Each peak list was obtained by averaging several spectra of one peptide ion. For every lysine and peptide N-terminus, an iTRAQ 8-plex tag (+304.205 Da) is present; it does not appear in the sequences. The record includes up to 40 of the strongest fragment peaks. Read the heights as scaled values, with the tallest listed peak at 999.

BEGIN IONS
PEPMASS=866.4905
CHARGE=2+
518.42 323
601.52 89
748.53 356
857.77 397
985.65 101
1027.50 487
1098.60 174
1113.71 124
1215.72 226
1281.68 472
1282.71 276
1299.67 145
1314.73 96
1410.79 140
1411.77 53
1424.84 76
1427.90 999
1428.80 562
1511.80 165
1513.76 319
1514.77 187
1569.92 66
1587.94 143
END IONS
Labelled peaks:
1113.71  y(7)
518.42  b(2) +NV
748.53  b(4) +TE
1281.68  b(9)
601.52  b(3)-H2O
857.77  precursor-H2O++
1282.71  b(9) iso1
Candidates, best first: {"NVTEYDAIAK": "fairly high, 90%"}
Mods: only the fixed ones
Order not shown by the fragments: N1-V2, Y5-A9

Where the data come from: Origin (species): Arabidopsis thaliana. Method used for fragmentation: CID. Fragments were measured at unit resolution, so match them within 0.5 m/z.